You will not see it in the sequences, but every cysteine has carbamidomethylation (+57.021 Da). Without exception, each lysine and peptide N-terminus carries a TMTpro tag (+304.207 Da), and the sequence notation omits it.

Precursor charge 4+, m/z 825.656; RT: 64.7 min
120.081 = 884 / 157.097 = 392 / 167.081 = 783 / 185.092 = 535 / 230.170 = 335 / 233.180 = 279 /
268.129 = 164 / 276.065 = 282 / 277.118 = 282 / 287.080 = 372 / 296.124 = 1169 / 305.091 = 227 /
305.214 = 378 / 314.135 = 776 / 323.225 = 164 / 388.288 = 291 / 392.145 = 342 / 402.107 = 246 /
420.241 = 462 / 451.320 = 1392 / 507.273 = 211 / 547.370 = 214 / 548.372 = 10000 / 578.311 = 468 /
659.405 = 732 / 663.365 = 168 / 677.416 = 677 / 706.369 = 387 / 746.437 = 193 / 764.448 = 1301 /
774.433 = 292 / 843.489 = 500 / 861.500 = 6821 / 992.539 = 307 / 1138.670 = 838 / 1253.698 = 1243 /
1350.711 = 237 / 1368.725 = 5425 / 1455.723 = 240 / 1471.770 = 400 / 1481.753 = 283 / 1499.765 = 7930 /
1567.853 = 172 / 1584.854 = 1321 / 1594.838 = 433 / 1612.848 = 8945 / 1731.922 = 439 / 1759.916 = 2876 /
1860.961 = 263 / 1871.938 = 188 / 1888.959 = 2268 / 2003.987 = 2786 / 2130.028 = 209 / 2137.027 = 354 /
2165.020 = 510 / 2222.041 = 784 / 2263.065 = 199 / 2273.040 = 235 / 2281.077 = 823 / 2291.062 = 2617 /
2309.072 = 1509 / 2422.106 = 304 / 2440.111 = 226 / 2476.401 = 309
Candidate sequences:
  DSAQKDDMIFEDCGSMPSEPK 0.99
Modifications: only the fixed ones; Calculated monoisotopic mass: 3298.5978 Da; Backbone bonds with an ion: 18 of 20; From protein: Sodium/potassium-transporting ATPase subunit beta-1 (Atp1b1, P07340); Location: 114-134; Species: Rattus norvegicus; Stretches of unproven order: C13-S15
Peak identities:
y2: 548.37
b9: 1612.85
b8: 1499.77
y5: 861.50
b7: 1368.73
b10: 1759.92
b12: 2003.99
b15-NH3: 2291.06
b11: 1888.96
y1: 451.32
a9: 1584.85
y4: 764.45
b6: 1253.70
int PSE-H2O: 296.12
immonium F: 120.08
b5: 1138.67
int PS-H2O: 167.08
int PSE: 314.14
y3-H2O: 659.41
y3: 677.42
int PS: 185.09
y5-H2O: 843.49
b3: 578.31
b1: 420.24
a10: 1731.92
b9-H2O: 1594.84
a8: 1471.77
int PS-CO: 157.10
b4: 706.37
intact tag: 305.21
int CGS-H2O: 287.08
int FED: 392.15
y6: 992.54
b8-H2O: 1481.75
int DC: 276.07
int FE: 277.12
a11: 1860.96
b7-H2O: 1350.71
int CGS: 305.09
b2: 507.27
y4-H2O: 746.44
b11-NH3: 1871.94
int KDD: 663.37

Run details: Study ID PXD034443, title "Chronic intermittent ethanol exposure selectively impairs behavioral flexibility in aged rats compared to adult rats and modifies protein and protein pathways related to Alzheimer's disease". Sample origin: Rattus norvegicus. The digest was prepared with trypsin. The mass spectrometer was Q Exactive HF.